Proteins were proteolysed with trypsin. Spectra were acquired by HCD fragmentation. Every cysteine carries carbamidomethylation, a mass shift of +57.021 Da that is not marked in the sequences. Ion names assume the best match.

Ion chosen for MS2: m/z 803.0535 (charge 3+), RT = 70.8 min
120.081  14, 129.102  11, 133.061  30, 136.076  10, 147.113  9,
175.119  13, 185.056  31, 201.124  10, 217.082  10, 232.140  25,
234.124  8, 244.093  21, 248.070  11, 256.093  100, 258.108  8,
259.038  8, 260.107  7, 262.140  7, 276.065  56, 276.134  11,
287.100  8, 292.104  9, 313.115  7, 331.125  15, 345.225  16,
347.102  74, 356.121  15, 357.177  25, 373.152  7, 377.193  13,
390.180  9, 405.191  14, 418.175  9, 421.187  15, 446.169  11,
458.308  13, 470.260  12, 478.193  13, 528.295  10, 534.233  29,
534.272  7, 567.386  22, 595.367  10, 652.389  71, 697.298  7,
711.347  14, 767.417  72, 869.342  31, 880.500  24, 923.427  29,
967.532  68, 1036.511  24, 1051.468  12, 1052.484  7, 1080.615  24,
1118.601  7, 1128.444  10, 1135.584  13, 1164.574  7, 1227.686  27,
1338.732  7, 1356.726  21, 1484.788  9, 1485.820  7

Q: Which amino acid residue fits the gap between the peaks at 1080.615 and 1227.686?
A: The gap amounts to 147.071; the matching residue is phenylalanine (F) at residue mass 147.068.

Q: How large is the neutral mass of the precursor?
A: 2406.139 Da, the result of (m/z minus 1.00728) times 3.

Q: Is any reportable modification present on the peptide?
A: Yes, deamidation on N15.

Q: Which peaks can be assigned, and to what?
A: 175.12 (y_1), 232.14 (y_2), 345.23 (y_3), 458.31 (y_4), 595.37 (y_5), 652.39 (y_6), 767.42 (y_7), 880.50 (y_8), 967.53 (y_9), 1080.62 (y_10), 1227.69 (y_11), 1356.73 (y_12), 1484.79 (y_13), 276.07 (b_2), 347.10 (b_3), 446.17 (b_4), 248.07 (a_2), 418.18 (a_4), 201.12 (internal LS), 217.08 (internal SE), 244.09 (internal EN), 258.11 (internal QE), 276.13 (internal FQ), 313.12 (internal SEN-H2O), 331.13 (internal SEN), 390.18 (internal NFQ), 478.19 (internal SENF), 120.08 (F immonium)

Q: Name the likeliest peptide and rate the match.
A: {"DCAVSENFQEFLSLN(+0.98)GHLLGR": 0.99}

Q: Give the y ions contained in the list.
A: y1, y2, y3, y4, y5, y6, y7, y8, y9, y10, y11, y12 and y13.